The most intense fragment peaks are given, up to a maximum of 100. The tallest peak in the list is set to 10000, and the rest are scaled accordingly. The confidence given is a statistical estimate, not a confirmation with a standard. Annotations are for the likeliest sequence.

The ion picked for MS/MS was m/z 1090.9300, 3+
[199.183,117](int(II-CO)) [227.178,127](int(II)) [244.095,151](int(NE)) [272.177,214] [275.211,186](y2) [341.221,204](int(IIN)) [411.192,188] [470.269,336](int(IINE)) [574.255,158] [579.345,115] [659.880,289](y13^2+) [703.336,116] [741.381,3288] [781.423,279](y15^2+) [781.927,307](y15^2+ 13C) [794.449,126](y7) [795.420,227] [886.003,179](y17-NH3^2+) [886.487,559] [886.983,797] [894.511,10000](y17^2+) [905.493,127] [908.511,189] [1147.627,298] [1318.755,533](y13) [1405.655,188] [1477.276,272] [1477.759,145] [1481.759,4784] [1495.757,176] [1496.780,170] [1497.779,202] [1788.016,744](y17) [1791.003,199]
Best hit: (+43.01)-TKDAGTITGLNVLRIINEPTAAAIAYGLDKK (prob. 0.60)
Observed mass: 3269.768 Da

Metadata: The sample was taken from Homo sapiens. MS/MS fragmentation: HCD.